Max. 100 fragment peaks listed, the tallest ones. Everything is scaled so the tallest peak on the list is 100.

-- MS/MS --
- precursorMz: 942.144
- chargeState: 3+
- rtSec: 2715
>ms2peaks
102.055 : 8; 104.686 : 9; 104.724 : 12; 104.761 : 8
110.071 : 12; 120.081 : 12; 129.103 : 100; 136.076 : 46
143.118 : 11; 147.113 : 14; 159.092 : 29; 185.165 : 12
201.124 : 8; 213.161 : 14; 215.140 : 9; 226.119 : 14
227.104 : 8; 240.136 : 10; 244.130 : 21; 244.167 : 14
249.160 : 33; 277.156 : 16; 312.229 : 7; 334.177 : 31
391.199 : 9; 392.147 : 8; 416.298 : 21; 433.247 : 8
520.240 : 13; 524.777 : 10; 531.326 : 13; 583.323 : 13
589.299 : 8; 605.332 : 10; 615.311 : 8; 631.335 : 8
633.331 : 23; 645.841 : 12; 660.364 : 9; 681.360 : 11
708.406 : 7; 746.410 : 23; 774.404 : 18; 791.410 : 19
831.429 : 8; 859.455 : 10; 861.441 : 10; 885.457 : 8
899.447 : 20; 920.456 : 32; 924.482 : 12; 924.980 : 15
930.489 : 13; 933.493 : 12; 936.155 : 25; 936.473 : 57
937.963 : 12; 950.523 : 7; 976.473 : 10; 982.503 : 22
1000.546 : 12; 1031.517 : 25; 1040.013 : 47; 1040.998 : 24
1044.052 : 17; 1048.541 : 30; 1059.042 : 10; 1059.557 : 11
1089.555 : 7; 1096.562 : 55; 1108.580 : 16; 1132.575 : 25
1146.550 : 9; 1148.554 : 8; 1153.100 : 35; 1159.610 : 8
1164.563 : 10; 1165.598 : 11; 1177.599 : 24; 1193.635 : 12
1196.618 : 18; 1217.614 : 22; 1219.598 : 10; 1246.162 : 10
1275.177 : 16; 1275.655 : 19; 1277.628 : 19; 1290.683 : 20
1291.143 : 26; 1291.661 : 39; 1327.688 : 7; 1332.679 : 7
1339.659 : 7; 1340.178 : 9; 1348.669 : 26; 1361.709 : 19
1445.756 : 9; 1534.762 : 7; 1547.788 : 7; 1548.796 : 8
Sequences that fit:
  KDFELIDDSTLWALEKEMEDRLK 99%
Modified residues: none; Elemental formula: C125H198N30O42S; Calculated mass: 2823.4001 Da; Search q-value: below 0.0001; Protein match: A-type ATP synthase subunit E (atpE, Q6LYF0); Order taken from the database: S9-T10, R21-L22
Fragment ions: 129.10 y1-H2O, 936.47 precursor-NH3+++, 1096.56 y18++, 1040.01 y17++, 1153.10 y19++, 920.46 y7, 1048.54 y8, 159.09 Imm-W, 1348.67 y22++, 1291.14 y21++, 936.16 precursor-H2O+++, 1031.52 y8-NH3, 1177.60 y9, 633.33 b5, 746.41 b6, 1217.61 y20++, 982.50 y16++, 416.30 y3, 244.13 b2, 1290.68 y10, 899.45 y22+++, 791.41 y6, 1277.63 b11, 1361.71 y11, 774.40 y12++, 924.98 y15++, 147.11 y1, 226.12 b2-H2O, 531.33 y4, 520.24 b4, 120.08 Imm-F, 645.84 y10++, 681.36 y11++, 524.78 y8++, 976.47 b8, 861.44 b7, 605.33 a5, 1164.56 b10, 660.36 y5, 391.20 b3, 1146.55 b10-H2O, 215.14 int(TL), 392.15 int(DFE), 615.31 b5-H2O, 1548.80 y12 13C, 589.30 y9++, 102.06 Imm-E, 227.10 b2-NH3, 1547.79 y12, 1339.66 b22++, 1534.76 b13
Probably co-isolated: AVYVKFEISQELEEKTAEVVANAEK, 3+, precursor 942.16. Ions: 334.18 b3, 433.25 b4, 708.41 b6, 859.46 y8, 930.49 y9

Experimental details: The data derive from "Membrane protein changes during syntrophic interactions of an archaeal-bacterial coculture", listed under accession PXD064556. Organisms in this study: Nitratidesulfovibrio vulgaris str. Hildenborough and Methanococcus maripaludis S2. The sample: treatment: monoculture; material: whole cells; medium: CCMA medium, anaerobic, 37 °C; time: stationary phase. Protease: trypsin. Spectra were recorded on Orbitrap Exploris 480 using HCD fragmentation.